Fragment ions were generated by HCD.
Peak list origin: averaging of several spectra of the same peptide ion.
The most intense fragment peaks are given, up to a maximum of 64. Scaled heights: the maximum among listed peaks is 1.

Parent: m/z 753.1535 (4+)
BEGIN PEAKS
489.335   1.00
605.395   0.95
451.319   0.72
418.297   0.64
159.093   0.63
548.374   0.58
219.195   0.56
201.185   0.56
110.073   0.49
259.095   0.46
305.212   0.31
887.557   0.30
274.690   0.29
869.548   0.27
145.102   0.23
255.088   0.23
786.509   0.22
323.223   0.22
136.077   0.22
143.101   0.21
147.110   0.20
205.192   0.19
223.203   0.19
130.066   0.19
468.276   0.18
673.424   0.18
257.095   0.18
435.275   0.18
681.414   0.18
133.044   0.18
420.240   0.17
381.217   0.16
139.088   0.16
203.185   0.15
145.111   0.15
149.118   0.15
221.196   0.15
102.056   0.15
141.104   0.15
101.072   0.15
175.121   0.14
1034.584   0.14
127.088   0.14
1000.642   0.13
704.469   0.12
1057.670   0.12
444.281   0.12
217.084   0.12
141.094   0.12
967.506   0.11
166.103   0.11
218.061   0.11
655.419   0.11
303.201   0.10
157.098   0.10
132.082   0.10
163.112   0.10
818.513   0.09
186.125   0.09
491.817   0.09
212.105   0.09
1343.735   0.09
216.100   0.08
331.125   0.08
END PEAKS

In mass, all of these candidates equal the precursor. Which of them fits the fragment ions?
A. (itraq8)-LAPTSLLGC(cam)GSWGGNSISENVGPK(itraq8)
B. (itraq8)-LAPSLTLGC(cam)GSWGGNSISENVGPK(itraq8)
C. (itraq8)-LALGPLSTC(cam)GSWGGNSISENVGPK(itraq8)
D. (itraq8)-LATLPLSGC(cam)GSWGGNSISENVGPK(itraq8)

Candidate B, (itraq8)-LAPSLTLGC(cam)GSWGGNSISENVGPK(itraq8).

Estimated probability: 99%
Identified fragments: imm. E 102.06 | imm. C(cam) 133.04 | internal VG 157.10 | imm. W 159.09 | internal SE 217.08 | internal GC(cam) 218.06 | y2^2+ 274.69 | y3^2+ 303.20 | cleaved tag 305.21 | internal SEN 331.13 | b1 418.30 | y1 451.32 | b2 489.34 | y2 548.37 | y3 605.40 | b4-18 655.42 | b4 673.42 | y4 704.47 | b5 786.51 | y5 818.51 | b6-18 869.55 | b6 887.56 | b7 1000.64 | y7 1034.58 | b8 1057.67 | b11-18 1343.74